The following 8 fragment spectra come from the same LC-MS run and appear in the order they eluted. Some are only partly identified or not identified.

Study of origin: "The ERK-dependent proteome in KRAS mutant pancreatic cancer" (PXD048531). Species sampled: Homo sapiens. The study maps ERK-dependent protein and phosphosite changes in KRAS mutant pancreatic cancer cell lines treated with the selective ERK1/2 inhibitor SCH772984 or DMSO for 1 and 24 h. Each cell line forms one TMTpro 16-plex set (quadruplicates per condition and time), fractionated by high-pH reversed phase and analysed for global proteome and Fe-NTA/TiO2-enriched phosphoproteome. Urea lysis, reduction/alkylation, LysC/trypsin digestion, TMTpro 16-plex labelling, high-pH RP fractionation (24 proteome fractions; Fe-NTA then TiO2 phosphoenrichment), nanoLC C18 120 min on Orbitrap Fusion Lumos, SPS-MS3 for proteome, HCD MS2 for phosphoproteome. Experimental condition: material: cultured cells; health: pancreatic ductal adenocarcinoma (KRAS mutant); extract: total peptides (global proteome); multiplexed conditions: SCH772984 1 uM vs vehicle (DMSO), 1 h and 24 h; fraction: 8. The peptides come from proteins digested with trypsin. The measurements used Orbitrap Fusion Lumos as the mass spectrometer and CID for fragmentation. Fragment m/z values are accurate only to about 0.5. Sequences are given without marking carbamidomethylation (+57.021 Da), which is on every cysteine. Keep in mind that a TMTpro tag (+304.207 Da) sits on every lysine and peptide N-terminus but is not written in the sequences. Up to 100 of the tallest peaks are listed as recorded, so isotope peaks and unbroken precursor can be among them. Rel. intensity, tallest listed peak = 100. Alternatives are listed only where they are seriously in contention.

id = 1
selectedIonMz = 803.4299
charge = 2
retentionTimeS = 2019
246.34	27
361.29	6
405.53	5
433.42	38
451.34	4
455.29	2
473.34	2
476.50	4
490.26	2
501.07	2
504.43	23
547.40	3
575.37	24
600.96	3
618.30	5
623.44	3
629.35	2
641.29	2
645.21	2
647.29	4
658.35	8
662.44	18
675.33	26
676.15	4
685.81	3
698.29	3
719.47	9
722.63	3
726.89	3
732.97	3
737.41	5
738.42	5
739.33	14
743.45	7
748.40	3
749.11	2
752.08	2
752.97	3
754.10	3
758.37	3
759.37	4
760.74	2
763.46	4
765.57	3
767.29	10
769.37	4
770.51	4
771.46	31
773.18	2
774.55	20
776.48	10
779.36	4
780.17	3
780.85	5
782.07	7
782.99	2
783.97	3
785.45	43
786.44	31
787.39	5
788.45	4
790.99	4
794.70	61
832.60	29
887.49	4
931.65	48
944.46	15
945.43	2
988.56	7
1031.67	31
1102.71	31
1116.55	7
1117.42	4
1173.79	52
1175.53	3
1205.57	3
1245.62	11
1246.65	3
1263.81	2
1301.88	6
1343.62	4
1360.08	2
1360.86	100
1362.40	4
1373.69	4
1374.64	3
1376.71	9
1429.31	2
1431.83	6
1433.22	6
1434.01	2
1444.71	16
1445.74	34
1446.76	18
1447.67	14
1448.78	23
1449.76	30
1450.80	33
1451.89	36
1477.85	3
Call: QAASGLVGQEN(deam)AR, high
Modified residues: deamidation on N11
Precursor mass error: +0.6 ppm
Explained intensity: 51%
Fragment ions: 246.34 y2, 361.29 y3, 433.42 b1, 476.50 a2, 490.26 y4, 504.43 b2, 547.40 a3, 575.37 b3, 618.30 y5, 658.35 y6-NH3, 662.44 b4, 675.33 y6, 676.15 y6 M+1, 719.47 b5, 774.55 y7, 794.70 prec-H2O++, 832.60 b6, 887.49 y8, 931.65 b7, 944.46 y9, 945.43 y9 M+1, 1031.67 y10, 1102.71 y11, 1173.79 y12, 1360.86 b11, 1431.83 b12

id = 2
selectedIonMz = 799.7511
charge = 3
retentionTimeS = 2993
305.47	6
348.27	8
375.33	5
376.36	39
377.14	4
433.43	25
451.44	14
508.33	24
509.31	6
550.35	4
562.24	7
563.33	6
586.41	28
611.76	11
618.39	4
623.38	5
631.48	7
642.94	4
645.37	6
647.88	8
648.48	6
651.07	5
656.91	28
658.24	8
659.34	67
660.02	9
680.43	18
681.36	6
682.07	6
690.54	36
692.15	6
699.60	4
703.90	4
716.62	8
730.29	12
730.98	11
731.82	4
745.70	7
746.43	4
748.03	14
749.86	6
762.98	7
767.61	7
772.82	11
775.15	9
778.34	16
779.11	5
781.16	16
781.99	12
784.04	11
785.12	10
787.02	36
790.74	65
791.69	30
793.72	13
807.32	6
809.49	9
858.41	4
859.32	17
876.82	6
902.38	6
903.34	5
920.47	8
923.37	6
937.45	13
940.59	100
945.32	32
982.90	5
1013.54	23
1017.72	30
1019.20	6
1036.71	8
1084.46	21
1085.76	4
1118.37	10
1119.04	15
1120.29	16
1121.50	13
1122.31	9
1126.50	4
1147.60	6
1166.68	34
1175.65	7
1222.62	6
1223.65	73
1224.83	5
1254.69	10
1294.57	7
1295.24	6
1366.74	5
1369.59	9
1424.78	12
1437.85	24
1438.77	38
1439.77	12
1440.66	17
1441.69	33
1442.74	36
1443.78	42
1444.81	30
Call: QVIEQN(deam)GTHFQEGDGK selected as M+1, fairly high
Modified residues: deamidation on N6
Explained intensity: 23%
Fragment ions: 433.43 b1 or y1-H2O, 451.44 y1, 508.33 y2, 509.31 y2 M+1, 611.76 y8++, 623.38 y3, 645.37 b3, 656.91 b9++, 680.43 y4, 681.36 y4 M+1, 690.54 y10++, 730.29 b10++, 748.03 y11++, 793.72 prec-H2O+++, 809.49 y5, 859.32 b12++, 920.47 y6-NH3, 937.45 y6, 945.32 b14++, 1017.72 b6, 1084.46 y7, 1175.65 b8

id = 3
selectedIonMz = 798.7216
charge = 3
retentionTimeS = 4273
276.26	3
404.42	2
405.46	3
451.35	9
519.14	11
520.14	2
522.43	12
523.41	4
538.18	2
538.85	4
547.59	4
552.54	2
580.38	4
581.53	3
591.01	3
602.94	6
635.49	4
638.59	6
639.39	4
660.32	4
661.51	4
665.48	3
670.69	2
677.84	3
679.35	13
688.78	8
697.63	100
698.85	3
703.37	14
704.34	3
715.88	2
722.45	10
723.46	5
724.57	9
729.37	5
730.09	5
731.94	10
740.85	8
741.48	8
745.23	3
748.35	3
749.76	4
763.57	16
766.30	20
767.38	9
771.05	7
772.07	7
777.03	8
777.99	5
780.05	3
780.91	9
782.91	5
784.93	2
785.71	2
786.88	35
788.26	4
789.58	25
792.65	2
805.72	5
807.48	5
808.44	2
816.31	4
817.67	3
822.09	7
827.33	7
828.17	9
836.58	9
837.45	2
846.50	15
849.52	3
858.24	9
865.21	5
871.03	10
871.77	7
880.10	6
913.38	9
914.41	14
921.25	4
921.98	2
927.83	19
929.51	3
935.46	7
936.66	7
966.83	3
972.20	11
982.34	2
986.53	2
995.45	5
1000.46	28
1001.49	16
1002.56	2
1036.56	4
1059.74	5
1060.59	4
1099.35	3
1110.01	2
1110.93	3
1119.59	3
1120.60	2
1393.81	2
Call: QNLFQTGSNVSFSCGGETR selected as M+1, high
Modified residues: only the fixed ones
Explained intensity: 36%
Fragment ions: 276.26 y2, 519.14 y5, 520.14 y5 M+1, 660.32 b3, 679.35 y6 or y13++, 697.63 b10++, 731.94 b11-H2O++, 740.85 b11++, 748.35 y7-H2O, 766.30 y7, 767.38 y7 M+1, 807.48 b4, 808.44 b4 M+1, 858.24 b13++ or y16-H2O++, 913.38 y8, 935.46 b5, 1000.46 y9, 1001.49 y9 M+1, 1036.56 b6, 1110.01 b18++, 1393.81 b10

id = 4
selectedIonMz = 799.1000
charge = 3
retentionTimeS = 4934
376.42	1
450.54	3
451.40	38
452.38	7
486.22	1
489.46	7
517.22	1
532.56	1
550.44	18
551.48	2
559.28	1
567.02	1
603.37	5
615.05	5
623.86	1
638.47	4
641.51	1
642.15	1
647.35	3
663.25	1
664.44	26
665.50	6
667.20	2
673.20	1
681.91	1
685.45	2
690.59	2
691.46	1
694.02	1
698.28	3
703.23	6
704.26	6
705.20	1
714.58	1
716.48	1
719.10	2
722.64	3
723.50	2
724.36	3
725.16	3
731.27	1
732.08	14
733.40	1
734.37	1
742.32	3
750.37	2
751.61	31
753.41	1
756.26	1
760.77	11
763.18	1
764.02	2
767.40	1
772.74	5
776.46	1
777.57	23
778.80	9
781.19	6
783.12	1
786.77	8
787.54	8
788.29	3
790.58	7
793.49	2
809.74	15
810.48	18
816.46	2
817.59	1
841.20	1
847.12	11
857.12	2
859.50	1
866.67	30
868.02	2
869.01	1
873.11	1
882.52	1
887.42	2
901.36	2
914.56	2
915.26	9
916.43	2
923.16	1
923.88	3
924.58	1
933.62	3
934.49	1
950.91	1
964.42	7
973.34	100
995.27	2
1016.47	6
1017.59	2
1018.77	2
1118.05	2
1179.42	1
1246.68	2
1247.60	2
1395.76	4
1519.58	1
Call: ALPDDAETEDTGVLNVK, high
Modified residues: only the fixed ones
Precursor mass error: +0.3 ppm
Explained intensity: 63%
Fragment ions: 451.40 y1, 452.38 y1 M+1, 489.46 b2, 550.44 y2, 551.48 y2 M+1, 615.05 b9-H2O++, 664.44 y3, 665.50 y3 M+1, 732.08 b11++, 751.61 b12-H2O++, 760.77 b12++, 777.57 y4, 790.58 y12++, 809.74 b13++, 816.46 b5, 817.59 b5 M+1, 866.67 b14++, 933.62 y6, 934.49 y6 M+1, 973.34 b16++, 1016.47 b7, 1017.59 b7 M+1, 1246.68 b9, 1247.60 b9 M+1

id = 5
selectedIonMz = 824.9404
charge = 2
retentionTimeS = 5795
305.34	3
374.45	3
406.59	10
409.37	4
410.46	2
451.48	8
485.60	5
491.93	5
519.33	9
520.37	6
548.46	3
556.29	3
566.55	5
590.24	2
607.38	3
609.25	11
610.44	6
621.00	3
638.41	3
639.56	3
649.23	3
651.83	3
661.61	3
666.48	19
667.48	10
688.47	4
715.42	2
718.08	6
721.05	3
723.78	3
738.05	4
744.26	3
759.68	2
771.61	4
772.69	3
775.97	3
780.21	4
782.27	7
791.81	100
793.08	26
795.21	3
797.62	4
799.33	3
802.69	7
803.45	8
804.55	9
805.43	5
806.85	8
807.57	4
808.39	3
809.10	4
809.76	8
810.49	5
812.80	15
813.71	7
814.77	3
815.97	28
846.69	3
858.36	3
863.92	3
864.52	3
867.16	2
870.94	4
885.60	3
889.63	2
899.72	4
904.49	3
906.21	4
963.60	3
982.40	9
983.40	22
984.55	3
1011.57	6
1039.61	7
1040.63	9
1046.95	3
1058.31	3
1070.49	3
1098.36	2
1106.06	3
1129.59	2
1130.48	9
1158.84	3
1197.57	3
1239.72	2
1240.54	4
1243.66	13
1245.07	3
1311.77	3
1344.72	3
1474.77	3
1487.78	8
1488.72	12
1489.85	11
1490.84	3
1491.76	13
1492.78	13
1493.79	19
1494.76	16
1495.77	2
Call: TLFPFEAEAYR selected as M+1, medium
Fragment ions: 519.33 b2, 609.25 y5, 610.44 y5 M+1, 638.41 a3, 666.48 b3, 667.48 b3 M+1, 982.40 y8, 1011.57 a6, 1039.61 b6, 1129.59 y9, 1239.72 b8

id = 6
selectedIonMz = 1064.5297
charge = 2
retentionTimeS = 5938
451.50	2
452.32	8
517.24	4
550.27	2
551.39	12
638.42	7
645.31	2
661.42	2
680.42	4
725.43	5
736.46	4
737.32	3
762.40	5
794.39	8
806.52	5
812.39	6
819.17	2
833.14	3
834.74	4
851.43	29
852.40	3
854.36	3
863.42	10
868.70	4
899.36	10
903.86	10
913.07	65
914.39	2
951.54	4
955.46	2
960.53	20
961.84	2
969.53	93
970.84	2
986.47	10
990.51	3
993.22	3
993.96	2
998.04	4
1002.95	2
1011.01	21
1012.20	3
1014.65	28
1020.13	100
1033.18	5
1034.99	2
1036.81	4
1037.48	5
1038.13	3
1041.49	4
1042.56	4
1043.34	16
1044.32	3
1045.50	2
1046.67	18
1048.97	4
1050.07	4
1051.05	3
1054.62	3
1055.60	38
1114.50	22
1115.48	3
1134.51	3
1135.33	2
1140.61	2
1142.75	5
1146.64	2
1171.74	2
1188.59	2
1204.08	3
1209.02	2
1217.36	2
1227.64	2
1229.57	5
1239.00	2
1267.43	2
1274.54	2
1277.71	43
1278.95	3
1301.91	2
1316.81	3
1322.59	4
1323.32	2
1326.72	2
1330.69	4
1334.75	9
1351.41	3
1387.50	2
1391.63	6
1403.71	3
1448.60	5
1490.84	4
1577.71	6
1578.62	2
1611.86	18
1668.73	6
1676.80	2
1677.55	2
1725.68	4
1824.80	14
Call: FVSSSSSGAYGGGYGGVLTA, high
Modified residues: only the fixed ones
Precursor mass error: +0.2 ppm
Explained intensity: 39%
Fragment ions: 452.32 b1, 517.24 y6, 551.39 b2, 638.42 b3, 680.42 y7, 725.43 b4, 812.39 b5, 851.43 y10, 852.40 y10 M+1, 899.36 b6, 986.47 b7, 1014.65 y11, 1043.34 b8, 1044.32 b8 M+1, 1055.60 prec-H2O++, 1114.50 b9, 1115.48 b9 M+1, 1229.57 y14, 1277.71 b10, 1334.75 b11, 1391.63 b12, 1403.71 y16, 1448.60 b13, 1577.71 y18, 1578.62 y18 M+1, 1611.86 b14, 1668.73 b15, 1676.80 y19, 1725.68 b16, 1824.80 b17

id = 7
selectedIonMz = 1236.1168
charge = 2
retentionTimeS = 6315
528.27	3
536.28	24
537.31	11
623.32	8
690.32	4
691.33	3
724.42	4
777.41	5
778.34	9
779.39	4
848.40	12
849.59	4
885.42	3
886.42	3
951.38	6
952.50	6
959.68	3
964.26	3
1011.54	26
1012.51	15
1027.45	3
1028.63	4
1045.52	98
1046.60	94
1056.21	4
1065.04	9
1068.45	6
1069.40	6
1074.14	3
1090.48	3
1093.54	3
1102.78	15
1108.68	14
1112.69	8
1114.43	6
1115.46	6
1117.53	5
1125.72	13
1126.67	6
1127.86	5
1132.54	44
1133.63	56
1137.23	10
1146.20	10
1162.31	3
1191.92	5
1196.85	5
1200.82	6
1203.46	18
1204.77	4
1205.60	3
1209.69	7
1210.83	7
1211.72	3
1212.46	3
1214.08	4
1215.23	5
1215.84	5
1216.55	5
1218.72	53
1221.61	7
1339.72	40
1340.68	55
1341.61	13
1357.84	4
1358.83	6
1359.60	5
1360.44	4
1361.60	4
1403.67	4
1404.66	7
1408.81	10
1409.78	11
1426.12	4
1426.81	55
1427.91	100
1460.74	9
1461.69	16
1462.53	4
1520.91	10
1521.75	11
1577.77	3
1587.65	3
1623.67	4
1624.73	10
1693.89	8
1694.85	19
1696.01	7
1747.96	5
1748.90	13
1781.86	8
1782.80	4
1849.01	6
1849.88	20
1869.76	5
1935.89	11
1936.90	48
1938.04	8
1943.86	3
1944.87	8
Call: TTSGYAGGLSSAYGGLTSPGLSY, medium
Fragment ions: 536.28 y5, 537.31 y5 M+1, 724.42 y7, 885.42 b6, 951.38 y10, 1112.69 b9, 1114.43 y11, 1339.72 b12-H2O, 1357.84 b12, 1520.91 b13, 1521.75 b13 M+1, 1577.77 b14, 1747.96 b16, 1849.01 b17, 1935.89 b18

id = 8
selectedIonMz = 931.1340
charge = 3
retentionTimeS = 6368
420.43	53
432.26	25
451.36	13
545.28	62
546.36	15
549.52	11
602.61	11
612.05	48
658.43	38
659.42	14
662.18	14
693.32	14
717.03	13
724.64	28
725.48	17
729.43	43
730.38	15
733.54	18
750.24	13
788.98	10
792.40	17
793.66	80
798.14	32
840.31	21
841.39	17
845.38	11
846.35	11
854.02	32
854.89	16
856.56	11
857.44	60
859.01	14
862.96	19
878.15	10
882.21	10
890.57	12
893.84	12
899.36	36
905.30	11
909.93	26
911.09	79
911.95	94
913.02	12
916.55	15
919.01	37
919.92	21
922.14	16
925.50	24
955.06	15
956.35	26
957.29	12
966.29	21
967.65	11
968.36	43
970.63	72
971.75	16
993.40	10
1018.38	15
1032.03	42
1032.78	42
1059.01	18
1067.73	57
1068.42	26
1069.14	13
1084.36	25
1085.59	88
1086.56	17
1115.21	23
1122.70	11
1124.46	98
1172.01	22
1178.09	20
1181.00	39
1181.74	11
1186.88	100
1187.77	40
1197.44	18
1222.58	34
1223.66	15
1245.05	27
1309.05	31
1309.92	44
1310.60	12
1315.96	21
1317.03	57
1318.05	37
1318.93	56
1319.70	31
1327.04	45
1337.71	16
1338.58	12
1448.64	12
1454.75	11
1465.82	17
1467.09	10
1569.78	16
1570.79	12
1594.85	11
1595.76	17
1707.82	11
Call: N(deam)ELMYQLEQDHDLQAILQER, fairly high
Modified residues: deamidation on N1
Precursor mass error: -0.6 ppm
Explained intensity: 49%
Fragment ions: 420.43 b1, 432.26 y3, 545.28 y4, 546.36 y4 M+1, 549.52 b2, 612.05 y10++, 658.43 y5, 659.42 y5 M+1, 729.43 y6, 730.38 y6 M+1, 733.54 y12++, 798.14 y13++, 854.02 b11++, 857.44 y7, 925.50 prec-H2O+++, 956.35 b5, 957.29 b5 M+1, 968.36 b13++, 970.63 y8, 971.75 y8 M+1, 1032.03 b14++, 1067.73 b15++, 1085.59 y9, 1086.56 y9 M+1, 1115.21 b16-H2O++, 1124.46 b16++, 1181.00 b17++, 1186.88 y19++, 1222.58 y10, 1223.66 y10 M+1, 1245.05 b18++, 1309.05 b19++, 1337.71 y11, 1338.58 y11 M+1, 1454.75 b9, 1465.82 y12, 1569.78 b10, 1570.79 b10 M+1, 1594.85 y13, 1707.82 y14